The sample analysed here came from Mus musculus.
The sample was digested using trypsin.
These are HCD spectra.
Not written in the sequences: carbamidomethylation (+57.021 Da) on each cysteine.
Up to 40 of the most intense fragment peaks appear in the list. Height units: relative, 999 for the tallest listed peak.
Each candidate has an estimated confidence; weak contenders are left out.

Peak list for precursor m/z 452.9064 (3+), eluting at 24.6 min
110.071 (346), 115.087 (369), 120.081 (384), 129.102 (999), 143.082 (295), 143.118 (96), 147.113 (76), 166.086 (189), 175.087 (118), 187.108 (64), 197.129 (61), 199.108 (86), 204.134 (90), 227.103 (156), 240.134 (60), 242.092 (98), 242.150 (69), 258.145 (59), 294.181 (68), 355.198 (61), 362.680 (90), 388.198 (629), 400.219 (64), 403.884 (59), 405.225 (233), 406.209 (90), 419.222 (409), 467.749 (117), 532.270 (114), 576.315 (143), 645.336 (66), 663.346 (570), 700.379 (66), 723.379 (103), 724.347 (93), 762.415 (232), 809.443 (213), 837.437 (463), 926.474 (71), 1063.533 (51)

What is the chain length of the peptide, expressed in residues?
11 amino acid residues.

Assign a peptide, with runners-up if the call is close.
HFRPEGLPEKF
Probability correct: 98%

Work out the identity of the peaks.
110.071 is imm H | 120.081 is imm F | 166.086 is y1 | 294.181 is y2 | 355.198 is int. PEK | 362.680 is b6++ | 419.222 is b7++ | 467.749 is b8++ | 532.270 is b9++ | 724.347 is b6 | 809.443 is a7 | 837.437 is b7 | 1063.533 is b9

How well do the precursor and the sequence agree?
Error -0.9 ppm vs. calculated m/z 452.9068.

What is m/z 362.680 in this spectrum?
The signal at m/z 362.680 is annotated b6++: the first 6 residues (HFRPEG), charge 2+.